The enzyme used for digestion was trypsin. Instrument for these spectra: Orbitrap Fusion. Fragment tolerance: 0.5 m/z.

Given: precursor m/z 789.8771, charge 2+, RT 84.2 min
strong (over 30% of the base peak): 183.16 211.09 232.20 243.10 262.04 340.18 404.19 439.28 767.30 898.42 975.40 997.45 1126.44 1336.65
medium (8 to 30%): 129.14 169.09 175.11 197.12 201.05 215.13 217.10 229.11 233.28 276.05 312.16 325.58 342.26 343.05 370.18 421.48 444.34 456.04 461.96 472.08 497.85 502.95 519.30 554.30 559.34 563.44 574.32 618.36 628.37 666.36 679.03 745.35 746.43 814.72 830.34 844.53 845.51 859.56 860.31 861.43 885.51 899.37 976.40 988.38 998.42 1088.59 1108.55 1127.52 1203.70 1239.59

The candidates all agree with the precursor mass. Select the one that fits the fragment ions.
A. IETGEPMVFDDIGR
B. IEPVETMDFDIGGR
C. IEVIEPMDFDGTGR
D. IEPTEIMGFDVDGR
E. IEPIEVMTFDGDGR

Choose E, IEPIEVMTFDGDGR. Matching the b and y ions to the spectrum gives 5 for A, 8 for B, 8 for C, 7 for D and 14 for E.

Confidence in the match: 0.99
Fragment matches: 175.11: y1, 232.20: y2, 404.19: y4, 519.30: y5, 666.36: y6, 767.30: y7, 898.42: y8, 997.45: y9, 1126.44: y10, 1239.59: y11, 1336.65: y12, 243.10: b2, 340.18: b3, 312.16: a3, 554.30: a5, 885.51: a8, 215.13: a2 or y2-NH3, 899.37: y8 isotope, 998.42: y9 isotope, 1127.52: y10 isotope